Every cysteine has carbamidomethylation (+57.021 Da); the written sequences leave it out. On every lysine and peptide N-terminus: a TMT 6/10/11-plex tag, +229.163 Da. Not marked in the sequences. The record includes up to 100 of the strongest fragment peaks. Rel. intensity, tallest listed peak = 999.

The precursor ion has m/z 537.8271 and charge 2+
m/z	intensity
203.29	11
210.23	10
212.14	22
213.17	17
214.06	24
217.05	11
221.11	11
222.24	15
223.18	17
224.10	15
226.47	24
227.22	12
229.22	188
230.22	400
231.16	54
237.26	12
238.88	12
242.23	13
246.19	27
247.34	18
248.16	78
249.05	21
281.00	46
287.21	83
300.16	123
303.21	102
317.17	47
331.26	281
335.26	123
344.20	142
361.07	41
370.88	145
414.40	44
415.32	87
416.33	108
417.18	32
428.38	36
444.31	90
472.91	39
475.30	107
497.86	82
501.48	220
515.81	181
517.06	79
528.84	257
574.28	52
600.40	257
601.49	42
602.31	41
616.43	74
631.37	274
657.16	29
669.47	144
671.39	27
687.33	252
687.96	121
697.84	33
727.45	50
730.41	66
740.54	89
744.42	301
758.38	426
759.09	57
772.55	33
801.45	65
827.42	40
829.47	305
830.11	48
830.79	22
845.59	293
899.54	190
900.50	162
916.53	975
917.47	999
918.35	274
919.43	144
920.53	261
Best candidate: TIGVSAAAR (very high)
Modified residues: only the fixed ones; Formula: C43[13C]4H84N13[15N]O14; Calculated mass: 1073.6396 Da; Precursor mass error: +0.0 ppm; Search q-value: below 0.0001; Taxon: Mus musculus; Measured neutral mass: 1073.640 Da; Residues whose order the peaks leave open: A8-R9
Peaks accounted for: 758.38 (b(6)+), 829.47 (b(7)+), 744.42 (y(8)+), 331.26 (b(1)+), 631.37 (y(7)+), 600.40 (b(4)+), 528.84 (prec-H2O++), 687.33 (b(5)+), 669.47 (b(5)-H2O+), 300.16 (y(3)-NH3+), 416.33 (a(2)+), 475.30 (y(5)+), 303.21 (a(1)+), 444.31 (b(2)+), 730.41 (a(6)+), 801.45 (a(7)+), 574.28 (y(6)+), 727.45 (y(8)-NH3+), 317.17 (y(3)+), 601.49 (b(4)+ isotope), 246.19 (y(2)+)

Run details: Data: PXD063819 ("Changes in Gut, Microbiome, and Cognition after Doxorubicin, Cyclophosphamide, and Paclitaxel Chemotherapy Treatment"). Origin (species): Mus musculus. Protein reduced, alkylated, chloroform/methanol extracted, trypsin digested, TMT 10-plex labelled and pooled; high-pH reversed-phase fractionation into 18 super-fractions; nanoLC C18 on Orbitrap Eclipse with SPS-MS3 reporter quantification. Digestion enzyme: trypsin. Data were collected on Orbitrap Eclipse. Expect fragment mass errors of up to 0.5 m/z.